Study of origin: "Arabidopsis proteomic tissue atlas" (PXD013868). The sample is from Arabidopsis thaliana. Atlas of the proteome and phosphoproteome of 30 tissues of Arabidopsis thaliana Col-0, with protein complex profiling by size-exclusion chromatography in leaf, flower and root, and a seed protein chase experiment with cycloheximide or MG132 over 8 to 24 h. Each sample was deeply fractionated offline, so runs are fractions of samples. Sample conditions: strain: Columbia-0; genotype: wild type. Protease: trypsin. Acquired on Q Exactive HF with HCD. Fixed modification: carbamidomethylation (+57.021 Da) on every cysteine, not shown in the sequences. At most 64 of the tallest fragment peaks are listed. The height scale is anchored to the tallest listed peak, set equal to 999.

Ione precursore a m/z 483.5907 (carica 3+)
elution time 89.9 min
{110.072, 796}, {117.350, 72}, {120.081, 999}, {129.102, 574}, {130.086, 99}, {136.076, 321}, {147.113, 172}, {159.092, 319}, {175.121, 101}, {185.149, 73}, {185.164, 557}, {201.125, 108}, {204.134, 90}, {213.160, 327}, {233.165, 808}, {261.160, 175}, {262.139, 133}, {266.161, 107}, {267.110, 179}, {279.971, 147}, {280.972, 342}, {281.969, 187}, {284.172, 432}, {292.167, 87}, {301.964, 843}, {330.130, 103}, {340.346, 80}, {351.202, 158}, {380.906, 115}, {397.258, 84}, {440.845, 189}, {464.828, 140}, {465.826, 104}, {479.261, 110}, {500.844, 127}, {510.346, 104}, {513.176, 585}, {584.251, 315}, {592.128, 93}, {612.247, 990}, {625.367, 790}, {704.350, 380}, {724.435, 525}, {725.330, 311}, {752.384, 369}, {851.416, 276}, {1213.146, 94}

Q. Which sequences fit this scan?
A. HEMDVLVDLLHK
Assignment confidence: firm, 99%
Runners-up: none found

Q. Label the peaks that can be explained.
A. 110.072 immonium H | 129.102 y1-H2O | 130.086 y1-NH3 | 147.113 y1 | 266.161 y2-H2O | 267.110 b2 | 284.172 y2 | 397.258 y3 | 479.261 int(DLLH) | 510.346 y4 | 513.176 b4 | 584.251 a5 | 612.247 b5 | 625.367 y5 | 724.435 y6 | 725.330 b6

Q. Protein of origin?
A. Phenolic glucoside malonyltransferase 1 (PMAT1, Q940Z5), residues 454 to 465 (shared; other genes: 2).

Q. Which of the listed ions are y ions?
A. y1, y2, y3, y4, y5 and y6.